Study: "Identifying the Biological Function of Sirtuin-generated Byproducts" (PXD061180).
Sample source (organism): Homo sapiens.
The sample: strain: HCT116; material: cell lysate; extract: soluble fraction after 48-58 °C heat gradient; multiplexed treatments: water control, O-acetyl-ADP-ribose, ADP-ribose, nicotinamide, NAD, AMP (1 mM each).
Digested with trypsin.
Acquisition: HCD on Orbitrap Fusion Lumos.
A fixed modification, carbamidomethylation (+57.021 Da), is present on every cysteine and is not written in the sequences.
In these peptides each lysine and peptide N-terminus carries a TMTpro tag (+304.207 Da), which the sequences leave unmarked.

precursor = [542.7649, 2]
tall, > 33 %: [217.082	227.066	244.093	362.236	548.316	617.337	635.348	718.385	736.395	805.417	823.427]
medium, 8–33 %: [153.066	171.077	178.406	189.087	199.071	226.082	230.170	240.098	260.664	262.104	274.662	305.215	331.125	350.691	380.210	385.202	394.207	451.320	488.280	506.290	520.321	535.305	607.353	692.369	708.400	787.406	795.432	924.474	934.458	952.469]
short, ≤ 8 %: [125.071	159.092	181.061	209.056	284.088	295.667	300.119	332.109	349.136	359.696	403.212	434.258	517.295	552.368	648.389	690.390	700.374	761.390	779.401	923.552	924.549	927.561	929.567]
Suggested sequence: GWSTSEN
Conf.: very strong
Modifications: only the fixed ones
Calculated mass: 1083.5157 Da
Mass error: -0.5 ppm
Matched intensity: 68%
Cleavages seen: 6 of 6
Taxon: Homo sapiens
Order not fixed by the main ion series: none
Fragment matches:
| m/z | ion |
|---|---|
| 159.092 | imm W |
| 171.077 | int(ST-H2O) |
| 189.087 | int(ST) |
| 199.071 | int(SE-H2O) |
| 217.082 | int(SE) |
| 244.093 | y2-H2O |
| 262.104 | y2 |
| 305.215 | cleaved tag |
| 331.125 | y3-H2O |
| 332.109 | y3-NH3 |
| 349.136 | y3 |
| 362.236 | b1 |
| 520.321 | a2 |
| 548.316 | b2 |
| 607.353 | a3 |
| 617.337 | b3-H2O |
| 635.348 | b3 |
| 708.400 | a4 |
| 718.385 | b4-H2O |
| 736.395 | b4 |
| 795.432 | a5 |
| 805.417 | b5-H2O |
| 823.427 | b5 |
| 924.474 | a6 |
| 934.458 | b6-H2O |
| 952.469 | b6 |